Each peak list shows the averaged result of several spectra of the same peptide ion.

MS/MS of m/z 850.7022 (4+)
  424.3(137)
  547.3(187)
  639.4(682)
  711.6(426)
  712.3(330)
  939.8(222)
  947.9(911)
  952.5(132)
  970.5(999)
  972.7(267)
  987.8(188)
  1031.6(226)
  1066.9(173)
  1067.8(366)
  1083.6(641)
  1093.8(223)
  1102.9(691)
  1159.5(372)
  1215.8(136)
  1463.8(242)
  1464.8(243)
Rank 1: TVNTALEIVNLHASPYVAPAAAIIEMAESYLK (confidence 0.90)
Modified residues: none
Chemical formula: C154H247N37O47S
Calculated monoisotopic mass: 3398.7796 Da
Peaks accounted for: 639.4: y5, 712.3: b7-NH3, 947.9: b18^2, 952.5: y8-H2O, 970.5: y8, 1031.6: b20^2, 1066.9: b21^2, 1083.6: y9, 1093.8: b22-H2O^2, 1102.9: b22^2, 1159.5: b23^2, 1215.8: b24^2, 1463.8: b14, 1464.8: b14 iso1

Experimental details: The sample was prepared from Plasmodium falciparum. Precursor fragmentation: CID. Fragment tolerance: 0.5 m/z.